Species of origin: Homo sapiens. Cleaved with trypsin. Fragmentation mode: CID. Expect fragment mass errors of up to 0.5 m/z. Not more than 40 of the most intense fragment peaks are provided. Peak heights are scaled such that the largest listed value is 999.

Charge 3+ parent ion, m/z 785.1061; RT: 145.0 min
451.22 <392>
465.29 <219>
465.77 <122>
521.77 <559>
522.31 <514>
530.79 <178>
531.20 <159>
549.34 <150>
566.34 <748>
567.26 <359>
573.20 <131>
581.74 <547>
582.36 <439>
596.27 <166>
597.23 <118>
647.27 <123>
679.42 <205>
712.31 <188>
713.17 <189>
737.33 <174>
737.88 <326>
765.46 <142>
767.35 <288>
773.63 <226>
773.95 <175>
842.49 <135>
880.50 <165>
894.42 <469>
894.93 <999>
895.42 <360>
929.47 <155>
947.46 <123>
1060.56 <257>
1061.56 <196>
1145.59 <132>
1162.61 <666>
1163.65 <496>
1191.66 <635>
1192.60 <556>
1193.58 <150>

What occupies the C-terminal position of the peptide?
K (lysine).

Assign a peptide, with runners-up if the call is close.
* [+304.2071]-LEWLTLMPNASNLDK[+304.2071] (99%)

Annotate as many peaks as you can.
451.22,y1
566.34,y2
679.42,y3
880.50,y5
1162.61,y8
581.74,y8^2
647.27,y9^2
947.46,b5
1060.56,b6
530.79,b6^2
1191.66,b7
596.27,b7^2
737.88,b10^2
894.93,b13^2
549.34,y2-NH3
1145.59,y8-NH3
929.47,b5-H2O
567.26,y2 iso1
1061.56,b6 iso1
1163.65,y8 iso1
1192.60,b7 iso1

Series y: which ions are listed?
y1, y2, y3, y5, y8 and y9.

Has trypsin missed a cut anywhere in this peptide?
None were missed.